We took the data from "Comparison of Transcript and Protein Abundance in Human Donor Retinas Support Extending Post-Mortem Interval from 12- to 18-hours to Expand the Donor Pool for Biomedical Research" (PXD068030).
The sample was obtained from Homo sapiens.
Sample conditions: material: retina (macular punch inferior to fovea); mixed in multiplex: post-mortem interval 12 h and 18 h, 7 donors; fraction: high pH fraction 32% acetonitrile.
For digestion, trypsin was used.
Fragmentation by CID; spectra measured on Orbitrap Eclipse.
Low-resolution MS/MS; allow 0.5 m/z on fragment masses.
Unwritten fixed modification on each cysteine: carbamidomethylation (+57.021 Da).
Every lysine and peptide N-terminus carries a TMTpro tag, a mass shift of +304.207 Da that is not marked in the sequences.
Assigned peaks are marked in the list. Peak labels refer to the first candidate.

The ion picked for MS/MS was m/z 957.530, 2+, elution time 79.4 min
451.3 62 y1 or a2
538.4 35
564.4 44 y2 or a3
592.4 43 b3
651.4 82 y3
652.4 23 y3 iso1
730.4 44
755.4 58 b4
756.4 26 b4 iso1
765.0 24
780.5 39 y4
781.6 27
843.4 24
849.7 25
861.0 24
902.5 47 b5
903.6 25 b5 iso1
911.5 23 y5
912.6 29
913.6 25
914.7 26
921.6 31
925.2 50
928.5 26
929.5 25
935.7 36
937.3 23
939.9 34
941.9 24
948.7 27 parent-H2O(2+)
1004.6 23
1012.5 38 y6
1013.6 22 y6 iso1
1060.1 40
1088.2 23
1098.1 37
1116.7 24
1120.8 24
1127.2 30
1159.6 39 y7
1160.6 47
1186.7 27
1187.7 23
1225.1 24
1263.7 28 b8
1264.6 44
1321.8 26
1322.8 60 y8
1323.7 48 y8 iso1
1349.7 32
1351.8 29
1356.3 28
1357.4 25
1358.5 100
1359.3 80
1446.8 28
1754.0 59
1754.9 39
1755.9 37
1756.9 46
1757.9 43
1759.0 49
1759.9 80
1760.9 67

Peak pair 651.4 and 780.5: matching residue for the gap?
Subtraction gives 129.1, which matches the residue mass of glutamate (E) (129.0).

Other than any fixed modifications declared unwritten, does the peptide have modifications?
No, none.

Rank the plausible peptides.
SSIYFTMESLK
P(correct): 0.99
Runners-up: -

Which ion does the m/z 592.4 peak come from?
At m/z 592.4: b3, corresponding to the first 3 residues (SSI), charge 1+.

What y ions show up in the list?
y3, y4, y5, y6, y7 and y8.